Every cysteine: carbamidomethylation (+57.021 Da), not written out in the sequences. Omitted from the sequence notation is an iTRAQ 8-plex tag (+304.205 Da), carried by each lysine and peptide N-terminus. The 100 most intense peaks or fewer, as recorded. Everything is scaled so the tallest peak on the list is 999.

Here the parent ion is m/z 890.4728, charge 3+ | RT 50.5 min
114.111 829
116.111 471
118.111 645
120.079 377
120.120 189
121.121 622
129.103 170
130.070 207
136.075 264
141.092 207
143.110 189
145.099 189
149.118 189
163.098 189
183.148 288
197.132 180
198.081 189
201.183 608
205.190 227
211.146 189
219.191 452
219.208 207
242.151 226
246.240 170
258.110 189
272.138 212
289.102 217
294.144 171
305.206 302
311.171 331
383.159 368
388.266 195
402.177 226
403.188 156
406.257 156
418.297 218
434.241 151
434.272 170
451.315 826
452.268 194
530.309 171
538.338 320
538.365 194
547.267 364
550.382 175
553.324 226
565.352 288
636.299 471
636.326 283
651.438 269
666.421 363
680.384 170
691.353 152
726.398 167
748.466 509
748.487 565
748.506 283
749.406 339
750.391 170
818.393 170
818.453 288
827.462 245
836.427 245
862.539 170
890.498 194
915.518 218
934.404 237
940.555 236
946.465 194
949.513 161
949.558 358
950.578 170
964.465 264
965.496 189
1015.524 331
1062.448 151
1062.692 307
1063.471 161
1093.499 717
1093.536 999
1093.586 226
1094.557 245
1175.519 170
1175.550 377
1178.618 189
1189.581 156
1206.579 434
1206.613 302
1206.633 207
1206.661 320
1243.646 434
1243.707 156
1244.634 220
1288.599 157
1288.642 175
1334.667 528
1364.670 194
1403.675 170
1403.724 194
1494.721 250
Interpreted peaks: 114.111 = tag reporter, 116.111 = tag reporter, 118.111 = tag reporter, 120.120 = tag reporter, 121.121 = tag reporter, 406.257 = a(1), 451.315 = y(1), 636.326 = b(3), 651.438 = y(3), 748.487 = y(4), 749.406 = b(4), 836.427 = b(5), 862.539 = y(5), 946.465 = b(6)-H2O, 949.558 = y(6), 1093.536 = b(7), 1178.618 = a(8), 1189.581 = b(8)-NH3, 1206.613 = b(8), 1334.667 = b(9), 1494.721 = b(10)
Candidates, best first:
  ESDLSQEIQCIISNPLSK | 99%
Modified residues: only the fixed ones
Calculated monoisotopic mass: 2668.4203 Da
Explained intensity: 31%
Bond coverage: 12 of 17
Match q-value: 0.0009
Taxon: Felis catus
Order taken from the database: E1-D3, Q6-E7, L16-S17

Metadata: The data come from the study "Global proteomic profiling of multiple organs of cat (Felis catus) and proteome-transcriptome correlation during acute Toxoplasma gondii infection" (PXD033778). The sample originates from Felis catus. Peptides were produced with trypsin as the protease. Instrument = TripleTOF 5600.